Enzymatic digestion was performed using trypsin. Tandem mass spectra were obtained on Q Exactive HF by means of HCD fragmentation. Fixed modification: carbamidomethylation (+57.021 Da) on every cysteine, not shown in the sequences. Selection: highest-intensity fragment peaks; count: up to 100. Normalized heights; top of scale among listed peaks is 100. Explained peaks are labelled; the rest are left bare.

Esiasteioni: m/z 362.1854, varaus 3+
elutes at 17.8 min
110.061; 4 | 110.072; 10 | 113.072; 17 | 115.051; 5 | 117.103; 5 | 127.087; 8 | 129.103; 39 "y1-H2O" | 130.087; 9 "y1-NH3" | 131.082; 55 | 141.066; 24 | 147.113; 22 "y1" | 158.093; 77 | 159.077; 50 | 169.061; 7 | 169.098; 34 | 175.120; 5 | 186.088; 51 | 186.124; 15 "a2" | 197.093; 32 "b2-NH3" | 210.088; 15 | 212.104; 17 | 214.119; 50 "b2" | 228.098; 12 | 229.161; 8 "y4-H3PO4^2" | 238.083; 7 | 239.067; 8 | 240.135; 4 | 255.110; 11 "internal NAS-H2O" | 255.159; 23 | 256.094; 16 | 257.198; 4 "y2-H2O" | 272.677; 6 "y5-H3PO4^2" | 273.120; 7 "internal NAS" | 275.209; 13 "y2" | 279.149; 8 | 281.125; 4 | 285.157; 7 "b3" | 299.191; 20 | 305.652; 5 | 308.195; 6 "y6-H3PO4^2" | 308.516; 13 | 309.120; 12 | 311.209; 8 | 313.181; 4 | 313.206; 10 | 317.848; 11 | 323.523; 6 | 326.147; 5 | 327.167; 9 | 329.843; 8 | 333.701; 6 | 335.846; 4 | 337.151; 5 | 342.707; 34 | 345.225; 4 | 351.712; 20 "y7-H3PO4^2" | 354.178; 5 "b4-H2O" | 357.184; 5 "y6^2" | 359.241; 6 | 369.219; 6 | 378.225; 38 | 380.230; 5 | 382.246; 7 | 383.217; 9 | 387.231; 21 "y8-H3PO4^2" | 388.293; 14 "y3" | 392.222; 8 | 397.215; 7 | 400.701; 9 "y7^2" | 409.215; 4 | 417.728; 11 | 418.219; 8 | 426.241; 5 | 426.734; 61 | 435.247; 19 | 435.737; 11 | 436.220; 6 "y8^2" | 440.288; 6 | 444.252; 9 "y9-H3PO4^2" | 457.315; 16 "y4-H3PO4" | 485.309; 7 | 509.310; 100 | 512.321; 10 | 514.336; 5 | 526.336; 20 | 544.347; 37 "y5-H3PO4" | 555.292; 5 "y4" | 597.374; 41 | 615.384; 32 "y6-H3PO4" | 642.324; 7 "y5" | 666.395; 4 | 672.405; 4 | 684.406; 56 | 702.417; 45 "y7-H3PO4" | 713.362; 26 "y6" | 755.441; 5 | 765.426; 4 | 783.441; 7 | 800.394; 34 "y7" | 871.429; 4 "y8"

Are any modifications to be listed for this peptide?
Yes, specifically phosphorylation on S7.

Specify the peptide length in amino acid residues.
The peptide has 10 residues.

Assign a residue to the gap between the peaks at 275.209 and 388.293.
The gap is 113.084, which matches leucine or isoleucine (L/I), residue mass 113.084.

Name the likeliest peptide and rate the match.
VNASASS[+79.9663]LKK
Match confidence: near certain, 98%
Also possible: none close

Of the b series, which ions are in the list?
b2 and b3.